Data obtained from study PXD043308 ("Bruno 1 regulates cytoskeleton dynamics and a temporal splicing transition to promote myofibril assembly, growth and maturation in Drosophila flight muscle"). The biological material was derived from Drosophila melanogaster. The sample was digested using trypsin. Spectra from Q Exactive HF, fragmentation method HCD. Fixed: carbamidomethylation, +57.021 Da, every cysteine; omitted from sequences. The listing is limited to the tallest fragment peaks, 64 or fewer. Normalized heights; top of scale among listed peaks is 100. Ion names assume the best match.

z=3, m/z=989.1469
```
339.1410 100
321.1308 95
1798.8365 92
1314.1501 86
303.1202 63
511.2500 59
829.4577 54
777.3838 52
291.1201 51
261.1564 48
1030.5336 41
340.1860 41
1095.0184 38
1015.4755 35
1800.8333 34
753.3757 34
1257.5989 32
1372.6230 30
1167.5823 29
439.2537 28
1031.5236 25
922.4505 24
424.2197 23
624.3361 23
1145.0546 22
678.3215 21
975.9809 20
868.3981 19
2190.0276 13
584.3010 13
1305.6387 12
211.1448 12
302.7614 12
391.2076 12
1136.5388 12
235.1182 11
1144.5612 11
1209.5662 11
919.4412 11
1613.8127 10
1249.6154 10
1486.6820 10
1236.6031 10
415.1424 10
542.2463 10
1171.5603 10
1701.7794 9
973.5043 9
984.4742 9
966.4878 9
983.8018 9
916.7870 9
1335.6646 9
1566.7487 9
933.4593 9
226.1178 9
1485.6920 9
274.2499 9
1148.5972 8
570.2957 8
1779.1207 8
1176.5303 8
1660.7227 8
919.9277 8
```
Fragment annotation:
261.1564	y2 +NK
424.2197	y3 +Y
511.2500	y4 +S
624.3361	y5 +I
753.3757	y6 +E
868.3981	y7 +D
1015.4755	y8 +F
1257.5989	y10 +EI
1372.6230	y11 +D
1485.6920	y12 +I
1701.7794	y14 +SE
1798.8365	y15 +P
1095.0184	y19++
1144.5612	y20++ +V
1314.1501	y23++ +PIE
339.1410	b3 +NSH
678.3215	b6 +PIE
777.3838	b7 +V
973.5043	b9 +PV
1030.5336	b10 +G
1167.5823	b11 +H
584.3010	b11++
919.4412	b17++
975.9809	b18++ +I
1171.5603	b21++ +FDE
1305.6387	y23-NH3++
321.1308	b3-H2O
211.1448	int. PI
235.1182	int. HP
340.1860	int. PIE
391.2076	int. PVGH
439.2537	int. PIEV
542.2463	int. PSEID
1145.0546	y20++ iso1
Ranked matches:
* NSHPIEVPVGHPSEIDEIFDEISYNK (very strong, 99%)
Monoisotopic mass: 2964.4141 Da; Order not fixed by the main ion series: N1-H3, P4-E6, P8-V9, S13-E14, N25-K26